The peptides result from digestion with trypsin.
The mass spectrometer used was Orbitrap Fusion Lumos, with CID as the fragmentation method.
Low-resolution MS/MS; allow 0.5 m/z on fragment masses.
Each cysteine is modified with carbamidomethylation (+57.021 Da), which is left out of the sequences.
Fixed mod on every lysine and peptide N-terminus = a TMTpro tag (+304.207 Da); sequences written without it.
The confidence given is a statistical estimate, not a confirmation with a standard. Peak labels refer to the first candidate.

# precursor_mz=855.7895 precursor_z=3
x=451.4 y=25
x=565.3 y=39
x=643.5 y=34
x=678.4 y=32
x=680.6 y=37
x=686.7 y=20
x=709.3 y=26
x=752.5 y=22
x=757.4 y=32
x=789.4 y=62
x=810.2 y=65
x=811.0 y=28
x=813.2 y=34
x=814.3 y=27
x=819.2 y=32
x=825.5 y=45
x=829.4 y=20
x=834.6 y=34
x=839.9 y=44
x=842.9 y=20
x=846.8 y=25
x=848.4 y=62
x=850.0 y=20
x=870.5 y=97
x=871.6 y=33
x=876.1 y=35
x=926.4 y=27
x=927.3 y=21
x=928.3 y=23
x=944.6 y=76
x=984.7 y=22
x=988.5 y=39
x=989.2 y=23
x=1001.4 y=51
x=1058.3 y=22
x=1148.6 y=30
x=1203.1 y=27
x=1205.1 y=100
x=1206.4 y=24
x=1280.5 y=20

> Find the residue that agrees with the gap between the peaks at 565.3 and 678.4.
A residue mass of 113.1, that of leucine or isoleucine (L/I), matches the observed gap of 113.1.

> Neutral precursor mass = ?
Multiplying (m/z − 1.00728) by 3 gives a neutral mass of 2564.347 Da.

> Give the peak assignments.
451.4: y1, 565.3: y2, 678.4: y3, 825.5: y4, 988.5: y5, 1148.6: y6, 643.5: y7^2, 848.4: y11^2, 757.4: b4, 870.5: b5, 709.3: b10^2, 789.4: b11^2, 944.6: b13^2, 1001.4: b14^2, 1058.3: b15^2, 850.0: precursor-H2O^3, 871.6: b5 M+1

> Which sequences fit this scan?
1. FYAALPGQQHCYFLNK (0.99)

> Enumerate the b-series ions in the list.
b4, b5, b10, b11, b13, b14 and b15.

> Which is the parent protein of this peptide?
Mediator of RNA polymerase II transcription subunit 1 (MED1, Q15648), residues 363 to 378.

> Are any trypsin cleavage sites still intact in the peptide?
No missed sites.

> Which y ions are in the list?
y1, y2, y3, y4, y5, y6, y7 and y11.